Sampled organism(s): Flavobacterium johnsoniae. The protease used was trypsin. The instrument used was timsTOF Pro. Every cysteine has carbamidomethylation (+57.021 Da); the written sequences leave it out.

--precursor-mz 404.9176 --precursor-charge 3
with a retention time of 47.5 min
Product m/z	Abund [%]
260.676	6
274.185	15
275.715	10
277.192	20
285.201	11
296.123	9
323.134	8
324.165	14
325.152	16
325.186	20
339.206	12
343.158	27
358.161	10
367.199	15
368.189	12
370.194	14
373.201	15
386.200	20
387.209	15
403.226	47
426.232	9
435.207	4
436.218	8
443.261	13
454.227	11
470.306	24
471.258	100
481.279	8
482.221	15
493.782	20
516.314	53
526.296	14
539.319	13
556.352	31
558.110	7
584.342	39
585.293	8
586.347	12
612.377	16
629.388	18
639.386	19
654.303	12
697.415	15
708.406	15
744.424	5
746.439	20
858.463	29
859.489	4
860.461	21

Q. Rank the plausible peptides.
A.
1. ILKNDILEVR (prob. 0.99)

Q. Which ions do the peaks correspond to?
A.
- y2, 274.185
- int NDI, 343.158
- y3-NH3, 386.200
- y3, 403.226
- y8^2, 493.782
- y4, 516.314
- b5, 584.342
- y5-NH3, 612.377
- y5, 629.388
- b6, 697.415
- y6, 744.424
- y7, 858.463

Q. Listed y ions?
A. y2, y3, y4, y5, y6, y7 and y8.

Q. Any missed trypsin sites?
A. Yes, 1: after K3.

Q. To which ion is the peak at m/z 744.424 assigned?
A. The m/z 744.424 peak is y6, meaning the last 6 residues (DILEVR), charge 1+.

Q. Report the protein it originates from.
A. Hydrogenase expression/formation protein HypE (Fjoh_3902, A5FD00), residues 30 to 39.